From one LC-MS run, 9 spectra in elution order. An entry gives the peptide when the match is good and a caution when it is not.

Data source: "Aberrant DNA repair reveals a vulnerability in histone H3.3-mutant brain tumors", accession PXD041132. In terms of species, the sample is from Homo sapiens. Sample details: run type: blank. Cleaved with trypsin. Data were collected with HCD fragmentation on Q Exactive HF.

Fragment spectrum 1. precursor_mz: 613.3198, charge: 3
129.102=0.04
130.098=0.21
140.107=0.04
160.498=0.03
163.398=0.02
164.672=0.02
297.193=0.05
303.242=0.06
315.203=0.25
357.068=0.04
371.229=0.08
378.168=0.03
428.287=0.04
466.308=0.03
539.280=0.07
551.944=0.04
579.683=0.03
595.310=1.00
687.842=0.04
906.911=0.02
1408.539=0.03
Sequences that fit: unassigned
Observed mass: 1836.938 Da

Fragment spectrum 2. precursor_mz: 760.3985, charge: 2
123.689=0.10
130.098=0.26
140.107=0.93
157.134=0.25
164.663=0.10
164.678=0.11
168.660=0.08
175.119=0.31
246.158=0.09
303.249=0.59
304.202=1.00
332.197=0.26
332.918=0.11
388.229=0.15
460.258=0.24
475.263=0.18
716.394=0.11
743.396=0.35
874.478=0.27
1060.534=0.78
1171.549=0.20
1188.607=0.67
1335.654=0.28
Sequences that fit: {"[+56.0262]-KFQGENTK[+56.0262]SAAAR": 0.45, "K[+56.0262]FQGENTK[+56.0262]SAAAR": 0.45}
Observed mass: 1518.782 Da
Fragment matches under the best match:
123.689=0.10 [unassigned]
130.098=0.26 [unassigned]
140.107=0.93 [unassigned]
157.134=0.25 [a1]
164.663=0.10 [unassigned]
164.678=0.11 [unassigned]
168.660=0.08 [unassigned]
175.119=0.31 [y1]
246.158=0.09 [y2]
303.249=0.59 [unassigned]
304.202=1.00 [a2]
332.197=0.26 [b2]
332.918=0.11 [unassigned]
388.229=0.15 [y4]
460.258=0.24 [b3]
475.263=0.18 [y5]
716.394=0.11 [unassigned]
743.396=0.35 [y7-NH3]
874.478=0.27 [y8]
1060.534=0.78 [y10]
1171.549=0.20 [y11-NH3]
1188.607=0.67 [y11]
1335.654=0.28 [y12]

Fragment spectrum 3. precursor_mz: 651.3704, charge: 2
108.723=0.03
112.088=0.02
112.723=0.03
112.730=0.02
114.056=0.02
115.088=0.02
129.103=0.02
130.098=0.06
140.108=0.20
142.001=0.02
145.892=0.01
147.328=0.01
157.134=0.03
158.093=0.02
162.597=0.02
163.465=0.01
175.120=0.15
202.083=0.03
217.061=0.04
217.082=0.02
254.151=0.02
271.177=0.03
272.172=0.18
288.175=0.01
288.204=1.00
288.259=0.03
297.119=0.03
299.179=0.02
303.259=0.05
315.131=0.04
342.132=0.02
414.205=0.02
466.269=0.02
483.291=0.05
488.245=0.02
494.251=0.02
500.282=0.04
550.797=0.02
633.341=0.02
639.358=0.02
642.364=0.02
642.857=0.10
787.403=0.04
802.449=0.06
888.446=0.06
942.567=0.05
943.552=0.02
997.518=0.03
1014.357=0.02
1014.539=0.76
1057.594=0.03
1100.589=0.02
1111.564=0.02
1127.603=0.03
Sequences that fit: {"K[+56.0262]NK[+56.0262]YRPDLR": 0.85}
Precursor mass error: +0.8 ppm; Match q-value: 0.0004; Observed mass: 1300.726 Da
Fragment matches:
108.723=0.03 [unassigned]
112.088=0.02 [imm. R-NH3]
112.723=0.03 [unassigned]
112.730=0.02 [unassigned]
114.056=0.02 [unassigned]
115.088=0.02 [unassigned]
129.103=0.02 [unassigned]
130.098=0.06 [unassigned]
140.108=0.20 [unassigned]
142.001=0.02 [unassigned]
145.892=0.01 [unassigned]
147.328=0.01 [unassigned]
157.134=0.03 [a1]
158.093=0.02 [y1-NH3]
162.597=0.02 [unassigned]
163.465=0.01 [unassigned]
175.120=0.15 [y1]
202.083=0.03 [unassigned]
217.061=0.04 [unassigned]
217.082=0.02 [unassigned]
254.151=0.02 [unassigned]
271.177=0.03 [a2]
272.172=0.18 [unassigned]
288.175=0.01 [unassigned]
288.204=1.00 [y2]
288.259=0.03 [unassigned]
297.119=0.03 [unassigned]
299.179=0.02 [unassigned]
303.259=0.05 [unassigned]
315.131=0.04 [unassigned]
342.132=0.02 [unassigned]
414.205=0.02 [unassigned]
466.269=0.02 [b3-NH3]
483.291=0.05 [b3]
488.245=0.02 [unassigned]
494.251=0.02 [unassigned]
500.282=0.04 [y4]
550.797=0.02 [y8-NH3^2+]
633.341=0.02 [unassigned]
639.358=0.02 [y5-NH3]
642.364=0.02 [precursor-H2O^2+]
642.857=0.10 [precursor-NH3^2+]
787.403=0.04 [unassigned]
802.449=0.06 [b5]
888.446=0.06 [unassigned]
942.567=0.05 [unassigned]
943.552=0.02 [unassigned]
997.518=0.03 [b7-NH3]
1014.357=0.02 [unassigned]
1014.539=0.76 [b7]
1057.594=0.03 [unassigned]
1100.589=0.02 [y8-NH3]
1111.564=0.02 [unassigned]
1127.603=0.03 [b8]

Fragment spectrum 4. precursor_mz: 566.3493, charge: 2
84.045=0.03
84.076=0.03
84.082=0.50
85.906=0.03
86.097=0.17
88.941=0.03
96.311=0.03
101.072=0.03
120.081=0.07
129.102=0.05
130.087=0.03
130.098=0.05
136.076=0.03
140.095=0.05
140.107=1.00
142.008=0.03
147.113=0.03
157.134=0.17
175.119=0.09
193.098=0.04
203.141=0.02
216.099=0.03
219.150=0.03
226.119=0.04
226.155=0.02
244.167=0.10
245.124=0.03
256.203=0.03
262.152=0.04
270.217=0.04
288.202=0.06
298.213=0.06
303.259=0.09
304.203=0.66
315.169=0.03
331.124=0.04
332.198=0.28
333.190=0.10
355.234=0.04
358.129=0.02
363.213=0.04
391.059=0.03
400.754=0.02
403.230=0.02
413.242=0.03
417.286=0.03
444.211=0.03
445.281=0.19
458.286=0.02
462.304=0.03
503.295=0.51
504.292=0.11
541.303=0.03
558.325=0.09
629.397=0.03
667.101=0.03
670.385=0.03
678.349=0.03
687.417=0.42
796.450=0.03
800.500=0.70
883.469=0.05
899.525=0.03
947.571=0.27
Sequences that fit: {"K[+56.0262]FLK[+56.0262]GLASR": 0.90}
Precursor mass error: +2.5 ppm; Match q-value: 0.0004; Observed mass: 1130.684 Da
Fragment matches:
84.045=0.03 [unassigned]
84.076=0.03 [unassigned]
84.082=0.50 [unassigned]
85.906=0.03 [unassigned]
86.097=0.17 [imm. L/I]
88.941=0.03 [unassigned]
96.311=0.03 [unassigned]
101.072=0.03 [unassigned]
120.081=0.07 [imm. F]
129.102=0.05 [unassigned]
130.087=0.03 [unassigned]
130.098=0.05 [unassigned]
136.076=0.03 [unassigned]
140.095=0.05 [unassigned]
140.107=1.00 [unassigned]
142.008=0.03 [unassigned]
147.113=0.03 [unassigned]
157.134=0.17 [a1]
175.119=0.09 [y1]
193.098=0.04 [unassigned]
203.141=0.02 [unassigned]
216.099=0.03 [unassigned]
219.150=0.03 [unassigned]
226.119=0.04 [unassigned]
226.155=0.02 [unassigned]
244.167=0.10 [unassigned]
245.124=0.03 [y2-NH3]
256.203=0.03 [unassigned]
262.152=0.04 [y2]
270.217=0.04 [internal-LK[+56.0262]-CO]
288.202=0.06 [unassigned]
298.213=0.06 [internal-LK[+56.0262]]
303.259=0.09 [unassigned]
304.203=0.66 [a2]
315.169=0.03 [b2-NH3]
331.124=0.04 [unassigned]
332.198=0.28 [b2]
333.190=0.10 [y3]
355.234=0.04 [internal-LK[+56.0262]G]
358.129=0.02 [unassigned]
363.213=0.04 [unassigned]
391.059=0.03 [unassigned]
400.754=0.02 [y7^2+]
403.230=0.02 [unassigned]
413.242=0.03 [unassigned]
417.286=0.03 [a3]
444.211=0.03 [unassigned]
445.281=0.19 [b3]
458.286=0.02 [unassigned]
462.304=0.03 [unassigned]
503.295=0.51 [y5]
504.292=0.11 [unassigned]
541.303=0.03 [unassigned]
558.325=0.09 [unassigned]
629.397=0.03 [b4]
667.101=0.03 [unassigned]
670.385=0.03 [y6-NH3]
678.349=0.03 [unassigned]
687.417=0.42 [y6]
796.450=0.03 [unassigned]
800.500=0.70 [y7]
883.469=0.05 [unassigned]
899.525=0.03 [unassigned]
947.571=0.27 [y8]

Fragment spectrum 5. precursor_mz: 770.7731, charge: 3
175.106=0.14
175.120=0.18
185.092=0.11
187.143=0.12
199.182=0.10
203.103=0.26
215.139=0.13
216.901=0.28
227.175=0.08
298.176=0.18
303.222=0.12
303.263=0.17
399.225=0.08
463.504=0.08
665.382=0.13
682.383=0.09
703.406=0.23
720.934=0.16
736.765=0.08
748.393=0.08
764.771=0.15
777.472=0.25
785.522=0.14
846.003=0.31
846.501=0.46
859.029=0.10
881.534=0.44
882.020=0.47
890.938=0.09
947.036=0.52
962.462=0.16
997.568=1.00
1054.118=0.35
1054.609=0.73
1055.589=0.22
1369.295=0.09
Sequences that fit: {"TTITMAHLLAAREDLSK[+56.0262]IIR isolated at M+1": 0.40}
Observed mass: 2309.297 Da (M+1 peak)
Fragment matches:
175.106=0.14 [a2]
175.120=0.18 [y1]
185.092=0.11 [b2-H2O]
187.143=0.12 [internal-TI-CO]
199.182=0.10 [internal-LL-CO]
203.103=0.26 [b2]
215.139=0.13 [internal-TI]
216.901=0.28 [unassigned]
227.175=0.08 [internal-LL]
298.176=0.18 [b3-H2O]
303.222=0.12 [unassigned]
303.263=0.17 [unassigned]
399.225=0.08 [b4-H2O]
463.504=0.08 [unassigned]
665.382=0.13 [y17^3+]
682.383=0.09 [unassigned]
703.406=0.23 [unassigned]
720.934=0.16 [y12^2+]
736.765=0.08 [unassigned]
748.393=0.08 [unassigned]
764.771=0.15 [precursor-NH3^3+]
777.472=0.25 [y13^2+]
785.522=0.14 [y6]
846.003=0.31 [y14^2+]
846.501=0.46 [y14^2+ isotope]
859.029=0.10 [unassigned]
881.534=0.44 [y15^2+]
882.020=0.47 [unassigned]
890.938=0.09 [unassigned]
947.036=0.52 [y16^2+]
962.462=0.16 [unassigned]
997.568=1.00 [y17^2+]
1054.118=0.35 [y18^2+]
1054.609=0.73 [unassigned]
1055.589=0.22 [unassigned]
1369.295=0.09 [unassigned]

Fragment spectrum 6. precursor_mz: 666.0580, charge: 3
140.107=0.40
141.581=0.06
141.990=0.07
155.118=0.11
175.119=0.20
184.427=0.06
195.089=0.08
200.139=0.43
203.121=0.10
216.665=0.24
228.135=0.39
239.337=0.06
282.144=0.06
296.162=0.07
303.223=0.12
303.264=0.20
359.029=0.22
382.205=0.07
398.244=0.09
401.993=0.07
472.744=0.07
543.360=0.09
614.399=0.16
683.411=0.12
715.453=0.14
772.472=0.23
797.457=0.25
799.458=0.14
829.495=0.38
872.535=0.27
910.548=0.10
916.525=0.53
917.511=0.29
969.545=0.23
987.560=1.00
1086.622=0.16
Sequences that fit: {"NLTALGLNLVASGGTAK[+56.0262]ALR": 0.90}
Precursor mass error: +2.3 ppm; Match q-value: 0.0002; Observed mass: 1995.152 Da
Fragment matches:
140.107=0.40 [unassigned]
141.581=0.06 [unassigned]
141.990=0.07 [unassigned]
155.118=0.11 [unassigned]
175.119=0.20 [y1]
184.427=0.06 [unassigned]
195.089=0.08 [unassigned]
200.139=0.43 [a2]
203.121=0.10 [unassigned]
216.665=0.24 [unassigned]
228.135=0.39 [b2]
239.337=0.06 [unassigned]
282.144=0.06 [unassigned]
296.162=0.07 [unassigned]
303.223=0.12 [unassigned]
303.264=0.20 [unassigned]
359.029=0.22 [unassigned]
382.205=0.07 [b4-H2O]
398.244=0.09 [internal-LGLN]
401.993=0.07 [unassigned]
472.744=0.07 [unassigned]
543.360=0.09 [y4]
614.399=0.16 [y5]
683.411=0.12 [b7]
715.453=0.14 [y6]
772.472=0.23 [y7]
797.457=0.25 [b8]
799.458=0.14 [unassigned]
829.495=0.38 [y8]
872.535=0.27 [unassigned]
910.548=0.10 [b9]
916.525=0.53 [y9]
917.511=0.29 [unassigned]
969.545=0.23 [y10-H2O]
987.560=1.00 [y10]
1086.622=0.16 [y11]

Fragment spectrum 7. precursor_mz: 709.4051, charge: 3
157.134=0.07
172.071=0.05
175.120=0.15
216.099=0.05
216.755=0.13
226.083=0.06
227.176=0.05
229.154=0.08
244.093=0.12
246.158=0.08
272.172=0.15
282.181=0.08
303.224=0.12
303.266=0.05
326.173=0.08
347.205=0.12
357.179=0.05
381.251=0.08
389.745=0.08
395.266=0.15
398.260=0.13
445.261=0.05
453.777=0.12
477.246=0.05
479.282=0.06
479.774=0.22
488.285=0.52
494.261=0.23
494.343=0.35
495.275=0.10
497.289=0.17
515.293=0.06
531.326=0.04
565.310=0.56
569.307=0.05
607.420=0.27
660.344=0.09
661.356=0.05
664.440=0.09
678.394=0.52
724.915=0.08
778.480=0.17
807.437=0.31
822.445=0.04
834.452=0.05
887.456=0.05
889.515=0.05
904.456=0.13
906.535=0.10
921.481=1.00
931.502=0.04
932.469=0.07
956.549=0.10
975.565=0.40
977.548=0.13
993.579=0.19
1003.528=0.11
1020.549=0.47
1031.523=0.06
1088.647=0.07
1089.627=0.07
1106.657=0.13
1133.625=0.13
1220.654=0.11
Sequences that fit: {"LPK[+56.0262]VIGNQSLVNELAFTAR": 0.35}
Observed mass: 2125.193 Da
Fragment matches:
157.134=0.07 [unassigned]
172.071=0.05 [internal-GN]
175.120=0.15 [y1]
216.099=0.05 [internal-QS]
216.755=0.13 [unassigned]
226.083=0.06 [internal-NE-H2O]
227.176=0.05 [unassigned]
229.154=0.08 [unassigned]
244.093=0.12 [internal-NE]
246.158=0.08 [y2]
272.172=0.15 [unassigned]
282.181=0.08 [internal-PK[+56.0262]]
303.224=0.12 [unassigned]
303.266=0.05 [unassigned]
326.173=0.08 [unassigned]
347.205=0.12 [y3]
357.179=0.05 [internal-NEL]
381.251=0.08 [internal-PK[+56.0262]V]
389.745=0.08 [b7^2+]
395.266=0.15 [b3]
398.260=0.13 [unassigned]
445.261=0.05 [b8-NH3^2+]
453.777=0.12 [b8^2+]
477.246=0.05 [y4-NH3]
479.282=0.06 [unassigned]
479.774=0.22 [unassigned]
488.285=0.52 [b9-H2O^2+]
494.261=0.23 [unassigned]
494.343=0.35 [unassigned]
495.275=0.10 [unassigned]
497.289=0.17 [b9^2+]
515.293=0.06 [unassigned]
531.326=0.04 [unassigned]
565.310=0.56 [y5]
569.307=0.05 [unassigned]
607.420=0.27 [b5]
660.344=0.09 [unassigned]
661.356=0.05 [unassigned]
664.440=0.09 [b6]
678.394=0.52 [y6]
724.915=0.08 [b13^2+]
778.480=0.17 [b7]
807.437=0.31 [y7]
822.445=0.04 [unassigned]
834.452=0.05 [unassigned]
887.456=0.05 [unassigned]
889.515=0.05 [b8-NH3]
904.456=0.13 [y8-NH3]
906.535=0.10 [b8]
921.481=1.00 [y8]
931.502=0.04 [unassigned]
932.469=0.07 [unassigned]
956.549=0.10 [unassigned]
975.565=0.40 [b9-H2O]
977.548=0.13 [unassigned]
993.579=0.19 [b9]
1003.528=0.11 [y9-NH3]
1020.549=0.47 [y9]
1031.523=0.06 [unassigned]
1088.647=0.07 [b10-H2O]
1089.627=0.07 [b10-NH3]
1106.657=0.13 [b10]
1133.625=0.13 [y10]
1220.654=0.11 [y11]

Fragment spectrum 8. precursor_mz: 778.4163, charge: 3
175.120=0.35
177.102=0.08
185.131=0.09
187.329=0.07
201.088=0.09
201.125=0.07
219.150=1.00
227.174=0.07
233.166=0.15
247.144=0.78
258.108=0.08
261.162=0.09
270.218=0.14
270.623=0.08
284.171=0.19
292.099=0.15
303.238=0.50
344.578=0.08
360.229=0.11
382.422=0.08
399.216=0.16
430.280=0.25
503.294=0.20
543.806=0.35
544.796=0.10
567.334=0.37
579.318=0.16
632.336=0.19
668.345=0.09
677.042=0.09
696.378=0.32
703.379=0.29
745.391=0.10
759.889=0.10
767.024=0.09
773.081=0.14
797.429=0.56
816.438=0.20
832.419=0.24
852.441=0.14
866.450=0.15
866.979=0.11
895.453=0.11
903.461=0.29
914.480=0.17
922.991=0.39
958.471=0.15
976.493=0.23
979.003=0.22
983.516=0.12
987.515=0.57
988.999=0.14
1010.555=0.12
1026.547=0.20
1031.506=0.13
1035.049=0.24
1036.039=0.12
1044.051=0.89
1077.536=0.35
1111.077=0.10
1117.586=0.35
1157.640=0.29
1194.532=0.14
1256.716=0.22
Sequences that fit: {"VFLENVIRDAVTYTEHAK[+72.0211]R": 0.70}
Observed mass: 2332.227 Da
Fragment matches:
175.120=0.35 [y1]
177.102=0.08 [unassigned]
185.131=0.09 [unassigned]
187.329=0.07 [unassigned]
201.088=0.09 [unassigned]
201.125=0.07 [internal-VT]
219.150=1.00 [a2]
227.174=0.07 [unassigned]
233.166=0.15 [internal-FL-CO]
247.144=0.78 [b2]
258.108=0.08 [unassigned]
261.162=0.09 [internal-FL]
270.218=0.14 [unassigned]
270.623=0.08 [unassigned]
284.171=0.19 [unassigned]
292.099=0.15 [unassigned]
303.238=0.50 [unassigned]
344.578=0.08 [unassigned]
360.229=0.11 [b3]
382.422=0.08 [unassigned]
399.216=0.16 [unassigned]
430.280=0.25 [unassigned]
503.294=0.20 [unassigned]
543.806=0.35 [b9^2+]
544.796=0.10 [unassigned]
567.334=0.37 [unassigned]
579.318=0.16 [b10^2+]
632.336=0.19 [unassigned]
668.345=0.09 [unassigned]
677.042=0.09 [unassigned]
696.378=0.32 [unassigned]
703.379=0.29 [unassigned]
745.391=0.10 [y18^3+]
759.889=0.10 [y12^2+]
767.024=0.09 [unassigned]
773.081=0.14 [unassigned]
797.429=0.56 [unassigned]
816.438=0.20 [y13^2+]
832.419=0.24 [unassigned]
852.441=0.14 [unassigned]
866.450=0.15 [unassigned]
866.979=0.11 [unassigned]
895.453=0.11 [unassigned]
903.461=0.29 [unassigned]
914.480=0.17 [y15-NH3^2+]
922.991=0.39 [y15^2+]
958.471=0.15 [y7-H2O]
976.493=0.23 [y7]
979.003=0.22 [y16-NH3^2+]
983.516=0.12 [unassigned]
987.515=0.57 [y16^2+]
988.999=0.14 [unassigned]
1010.555=0.12 [unassigned]
1026.547=0.20 [unassigned]
1031.506=0.13 [unassigned]
1035.049=0.24 [y17-H2O^2+]
1036.039=0.12 [unassigned]
1044.051=0.89 [y17^2+]
1077.536=0.35 [y8]
1111.077=0.10 [unassigned]
1117.586=0.35 [y18^2+]
1157.640=0.29 [b10]
1194.532=0.14 [unassigned]
1256.716=0.22 [b11]

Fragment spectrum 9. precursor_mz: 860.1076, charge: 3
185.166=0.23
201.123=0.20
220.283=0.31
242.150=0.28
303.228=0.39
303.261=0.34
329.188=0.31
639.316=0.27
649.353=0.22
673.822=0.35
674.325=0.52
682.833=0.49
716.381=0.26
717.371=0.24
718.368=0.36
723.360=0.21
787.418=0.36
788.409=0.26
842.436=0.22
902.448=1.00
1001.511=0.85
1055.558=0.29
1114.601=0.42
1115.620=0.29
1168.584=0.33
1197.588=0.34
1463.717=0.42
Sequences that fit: {"K[+56.0262]GPEFTREFESVLVDAFSHVAR isolated at M+1": 0.25, "[+56.0262]-KGPEFTREFESVLVDAFSHVAR isolated at M+1": 0.15}
Observed mass: 2577.301 Da (M+1 peak)
Fragment matches under the best match:
185.166=0.23 [unassigned]
201.123=0.20 [unassigned]
220.283=0.31 [unassigned]
242.150=0.28 [b2]
303.228=0.39 [unassigned]
303.261=0.34 [unassigned]
329.188=0.31 [unassigned]
639.316=0.27 [b10^2+]
649.353=0.22 [unassigned]
673.822=0.35 [b11-H2O^2+]
674.325=0.52 [b11-NH3^2+]
682.833=0.49 [b11^2+]
716.381=0.26 [y6]
717.371=0.24 [unassigned]
718.368=0.36 [unassigned]
723.360=0.21 [b12-H2O^2+]
787.418=0.36 [y7]
788.409=0.26 [unassigned]
842.436=0.22 [unassigned]
902.448=1.00 [y8]
1001.511=0.85 [b8]
1055.558=0.29 [y18^2+]
1114.601=0.42 [y10]
1115.620=0.29 [unassigned]
1168.584=0.33 [y20^2+]
1197.588=0.34 [unassigned]
1463.717=0.42 [b12]